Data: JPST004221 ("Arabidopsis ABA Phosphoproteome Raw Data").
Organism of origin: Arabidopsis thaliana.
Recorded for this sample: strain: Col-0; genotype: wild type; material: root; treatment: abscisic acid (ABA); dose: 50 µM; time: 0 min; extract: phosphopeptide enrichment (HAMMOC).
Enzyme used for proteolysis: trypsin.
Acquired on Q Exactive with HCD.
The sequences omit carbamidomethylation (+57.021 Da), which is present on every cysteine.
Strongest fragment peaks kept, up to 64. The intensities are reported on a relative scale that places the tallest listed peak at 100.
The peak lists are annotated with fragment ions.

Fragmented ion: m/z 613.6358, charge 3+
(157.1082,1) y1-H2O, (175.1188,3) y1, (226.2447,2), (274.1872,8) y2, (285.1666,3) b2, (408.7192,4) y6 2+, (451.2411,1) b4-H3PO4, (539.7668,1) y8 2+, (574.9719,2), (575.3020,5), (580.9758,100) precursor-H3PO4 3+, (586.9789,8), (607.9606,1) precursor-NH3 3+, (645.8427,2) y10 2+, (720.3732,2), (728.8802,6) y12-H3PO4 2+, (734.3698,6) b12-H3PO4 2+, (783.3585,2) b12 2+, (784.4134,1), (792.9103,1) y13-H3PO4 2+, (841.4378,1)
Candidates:
1) RQPS(ph)LVFDREQEVR: confident, 99%
PTMs: phosphorylation on S4
Precursor mass error: +1.1 ppm
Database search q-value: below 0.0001